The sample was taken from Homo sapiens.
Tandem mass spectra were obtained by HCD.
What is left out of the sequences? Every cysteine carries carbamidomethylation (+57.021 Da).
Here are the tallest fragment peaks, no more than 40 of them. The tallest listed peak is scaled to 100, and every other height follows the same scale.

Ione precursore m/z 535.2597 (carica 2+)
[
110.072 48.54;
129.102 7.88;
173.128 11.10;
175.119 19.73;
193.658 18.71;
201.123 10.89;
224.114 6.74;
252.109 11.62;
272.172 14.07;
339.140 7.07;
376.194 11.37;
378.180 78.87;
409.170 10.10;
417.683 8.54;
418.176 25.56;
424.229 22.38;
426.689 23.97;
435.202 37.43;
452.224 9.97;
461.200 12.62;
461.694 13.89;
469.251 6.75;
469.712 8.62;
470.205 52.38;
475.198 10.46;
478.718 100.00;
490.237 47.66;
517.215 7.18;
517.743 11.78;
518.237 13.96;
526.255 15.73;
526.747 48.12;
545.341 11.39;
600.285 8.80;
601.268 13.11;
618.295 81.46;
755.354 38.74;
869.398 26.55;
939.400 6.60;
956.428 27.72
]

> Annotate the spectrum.
110.072 → immonium H
173.128 → a2
175.119 → y1
201.123 → b2
224.114 → internal NH-CO
252.109 → internal NH
339.140 → internal SNH
376.194 → y3
378.180 → y6++
424.229 → a4
426.689 → y7-NH3++
435.202 → y7++
452.224 → b4
469.712 → y8-H2O++
470.205 → y8-NH3++
478.718 → y8++
490.237 → y4
526.255 → prec-H2O++
526.747 → prec-NH3++
600.285 → y5-H2O
601.268 → y5-NH3
618.295 → y5
755.354 → y6
869.398 → y7
939.400 → y8-NH3
956.428 → y8

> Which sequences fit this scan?
ISNHQNSNR
Probability correct: 99%

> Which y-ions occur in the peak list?
y1, y3, y4, y5, y6, y7 and y8.

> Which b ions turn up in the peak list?
b2 and b4.

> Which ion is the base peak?
Assignment for m/z 478.718: y8++, i.e. the last 8 residues (SNHQNSNR), charge 2+.